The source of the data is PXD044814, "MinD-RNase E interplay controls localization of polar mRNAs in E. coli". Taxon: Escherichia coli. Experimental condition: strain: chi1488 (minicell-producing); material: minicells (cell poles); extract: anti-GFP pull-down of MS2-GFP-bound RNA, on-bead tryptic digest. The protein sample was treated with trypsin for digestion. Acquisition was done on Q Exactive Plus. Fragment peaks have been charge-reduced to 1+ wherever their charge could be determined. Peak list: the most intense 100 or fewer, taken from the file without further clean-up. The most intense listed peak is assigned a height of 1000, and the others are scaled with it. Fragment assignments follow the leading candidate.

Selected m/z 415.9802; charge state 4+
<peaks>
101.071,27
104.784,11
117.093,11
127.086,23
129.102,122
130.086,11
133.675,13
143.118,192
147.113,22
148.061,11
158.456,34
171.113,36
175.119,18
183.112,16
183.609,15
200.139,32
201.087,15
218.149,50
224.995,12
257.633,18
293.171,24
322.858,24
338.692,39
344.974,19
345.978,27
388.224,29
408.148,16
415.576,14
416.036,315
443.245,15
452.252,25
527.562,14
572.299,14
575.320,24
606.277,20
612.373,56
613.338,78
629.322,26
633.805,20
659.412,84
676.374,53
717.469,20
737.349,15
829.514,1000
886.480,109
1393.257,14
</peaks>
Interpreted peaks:
y1 +R 175.119
y5 575.320
y6 +T 676.374
y6++ 338.692
y7++ +V 388.224
y8++ +Q 452.252
b6 572.299
b9 +SVQ 886.480
y8-H2O++ 443.245
immonium Q 101.071
Peptide matches:
1) DGKVTASVQVTNTGKR (90%)
Calculated monoisotopic mass: 1659.8904 Da | Error: +0.8 ppm | Explained intensity: 13% | Bond coverage: 6 of 15 | Protein's organism: Escherichia coli